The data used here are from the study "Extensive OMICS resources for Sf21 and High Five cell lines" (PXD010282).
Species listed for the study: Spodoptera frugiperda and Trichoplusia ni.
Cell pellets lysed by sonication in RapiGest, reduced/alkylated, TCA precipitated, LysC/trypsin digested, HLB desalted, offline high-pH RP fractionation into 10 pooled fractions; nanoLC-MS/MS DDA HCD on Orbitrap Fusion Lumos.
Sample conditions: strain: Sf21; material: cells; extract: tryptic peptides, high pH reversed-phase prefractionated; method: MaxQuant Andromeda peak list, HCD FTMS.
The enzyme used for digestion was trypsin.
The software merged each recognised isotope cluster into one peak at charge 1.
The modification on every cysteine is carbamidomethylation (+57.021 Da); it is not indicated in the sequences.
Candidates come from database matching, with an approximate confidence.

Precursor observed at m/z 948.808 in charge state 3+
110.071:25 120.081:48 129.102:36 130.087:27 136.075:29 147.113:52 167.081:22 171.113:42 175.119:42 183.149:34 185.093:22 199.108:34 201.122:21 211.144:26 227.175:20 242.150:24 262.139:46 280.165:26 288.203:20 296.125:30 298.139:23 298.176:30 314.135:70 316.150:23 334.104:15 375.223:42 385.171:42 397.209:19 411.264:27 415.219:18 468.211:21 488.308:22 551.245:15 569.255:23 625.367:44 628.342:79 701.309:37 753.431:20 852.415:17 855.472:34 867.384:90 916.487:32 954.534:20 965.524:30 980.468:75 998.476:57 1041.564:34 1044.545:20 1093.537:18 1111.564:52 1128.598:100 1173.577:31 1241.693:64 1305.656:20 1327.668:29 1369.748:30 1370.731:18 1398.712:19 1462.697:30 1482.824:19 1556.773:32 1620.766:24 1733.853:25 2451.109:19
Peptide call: PTDATTNPSLILSAAAM[Oxidation]EQYQHILDK
Confidence: very strong
Modifications: oxidation on M17
Chemical formula: C123H198N32O43S
Bonds covered: 17 of 25
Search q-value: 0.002
Neutral mass: 2843.402 Da
Residues the ladder does not order: P1-T2, T5-N7, P8-L10, S13-A14, A15-M17
Marked peaks:
  110.071 Imm-H
  129.102 y1-H2O
  130.087 y1-NH3
  136.075 Imm-Y
  147.113 y1
  167.081 int(PS-H2O)
  171.113 a2
  185.093 int(PS)
  199.108 b2
  201.122 int(SL)
  227.175 int(LI)
  262.139 y2
  280.165 int(PSL-H2O)
  296.125 b3-H2O
  298.176 int(PSL)
  314.135 b3
  375.223 y3
  385.171 b4
  468.211 b5-H2O
  488.308 y4
  569.255 b6-H2O
  625.367 y5
  701.309 b7
  753.431 y6
  867.384 b9-H2O
  916.487 y7
  980.468 b10-H2O
  998.476 b10
  1044.545 y8
  1111.564 b11
  1173.577 y9
  1327.668 y11-CH4SO
  1462.697 y12
  1556.773 y14-CH4SO
  1620.766 y14
  1733.853 y15